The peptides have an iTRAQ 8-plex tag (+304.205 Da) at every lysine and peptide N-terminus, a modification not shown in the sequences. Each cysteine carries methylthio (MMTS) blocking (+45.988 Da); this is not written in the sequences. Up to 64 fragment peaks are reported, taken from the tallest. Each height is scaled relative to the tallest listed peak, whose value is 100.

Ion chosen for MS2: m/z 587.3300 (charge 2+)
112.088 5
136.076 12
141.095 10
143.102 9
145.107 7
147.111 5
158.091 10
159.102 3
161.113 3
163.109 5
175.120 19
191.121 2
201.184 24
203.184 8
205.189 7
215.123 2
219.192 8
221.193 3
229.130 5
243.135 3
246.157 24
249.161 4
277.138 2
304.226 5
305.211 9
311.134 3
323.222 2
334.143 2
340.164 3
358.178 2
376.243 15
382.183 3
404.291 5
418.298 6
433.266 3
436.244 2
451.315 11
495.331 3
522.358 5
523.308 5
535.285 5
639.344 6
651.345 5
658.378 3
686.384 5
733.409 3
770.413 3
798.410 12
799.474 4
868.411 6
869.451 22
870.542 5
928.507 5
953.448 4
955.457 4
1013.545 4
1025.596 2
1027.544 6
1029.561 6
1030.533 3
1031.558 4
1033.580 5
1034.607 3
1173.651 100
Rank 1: AFYLEAR
ID confidence: very high, 99%
Not ruled out: n/a
Modifications: only the fixed ones
Formula: C48[13C]7H84N13[15N]O14
Monoisotopic mass: 1172.6497 Da
Precursor error: -3.6 ppm
Share of listed intensity explained: 50%
Bonds covered: 6 of 6
From protein: Protein THEM6 (THEM6, Q8WUY1)
Observed mass: 1172.645 Da
Residues the ladder does not order: none
What each peak is: y1 = 175.120, y2 = 246.157, y5 = 651.345, y6 = 798.410, b1 = 376.243, b2 = 523.308, b3 = 686.384, b4 = 799.474, b5 = 928.507, y1-NH3 = 158.091, y2-NH3 = 229.130, y3-NH3 = 358.178, a2 = 495.331, a3 = 658.378, p = 1173.651, imm R-NH3 = 112.088, imm Y = 136.076, whole tag = 305.211

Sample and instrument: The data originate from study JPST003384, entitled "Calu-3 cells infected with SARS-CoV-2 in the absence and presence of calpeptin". Sampled organism(s): Homo sapiens. Recorded for this sample: strain: Calu-3; material: cells. Protein digestion was performed with trypsin. Mass spectrometer used: TripleTOF 5600.